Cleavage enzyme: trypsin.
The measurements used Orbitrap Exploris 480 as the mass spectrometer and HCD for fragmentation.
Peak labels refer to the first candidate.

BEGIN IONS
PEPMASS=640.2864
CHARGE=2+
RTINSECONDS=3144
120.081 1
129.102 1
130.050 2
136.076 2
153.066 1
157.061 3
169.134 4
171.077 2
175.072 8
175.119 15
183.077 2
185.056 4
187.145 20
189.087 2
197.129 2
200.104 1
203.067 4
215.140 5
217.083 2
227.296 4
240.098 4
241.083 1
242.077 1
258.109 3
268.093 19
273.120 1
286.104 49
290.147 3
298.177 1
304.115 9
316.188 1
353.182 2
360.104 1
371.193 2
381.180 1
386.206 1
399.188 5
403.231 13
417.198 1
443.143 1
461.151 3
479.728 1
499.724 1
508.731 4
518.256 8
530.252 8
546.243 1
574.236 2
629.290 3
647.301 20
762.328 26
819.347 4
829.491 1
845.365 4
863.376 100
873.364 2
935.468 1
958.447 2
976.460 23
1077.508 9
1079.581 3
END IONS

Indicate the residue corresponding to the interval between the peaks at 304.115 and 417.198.
The gap comes to 113.083. The residue that fits is leucine or isoleucine (L/I), residue mass 113.084.

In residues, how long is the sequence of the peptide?
A total of 11 residues.

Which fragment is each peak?
175.119 y1 +R, 290.147 y2 +D, 403.231 y3 +I, 518.256 y4 +D, 647.301 y5 +E, 863.376 y7 +TD, 976.460 y8 +I, 1077.508 y9 +T, 203.067 b2 +DS, 304.115 b3 +T, 417.198 b4 +I, 273.120 y2-NH3, 386.206 y3-NH3, 629.290 y5-H2O, 845.365 y7-H2O, 958.447 y8-H2O, 479.728 y8-H2O 2+, 530.252 y9-H2O 2+, 185.056 b2-H2O, 286.104 b3-H2O, 399.188 b4-H2O, 175.072 a2, 171.077 ST-H2O internal, 187.145 TI-CO internal, 189.087 ST internal, 197.129 TI-H2O internal, 215.140 TI internal, 217.083 TD internal, 298.177 TIT-H2O internal, 316.188 TIT internal, 360.104 DED internal, 461.151 TDED internal

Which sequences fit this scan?
1. DSTITDEDIDR: near certain, 99%

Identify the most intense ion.
m/z: 863.376 | Ion: y7 | Description: the last 7 residues (TDEDIDR), charge 1+

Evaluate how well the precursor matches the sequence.
Computed m/z 640.2861, giving +0.5 ppm error.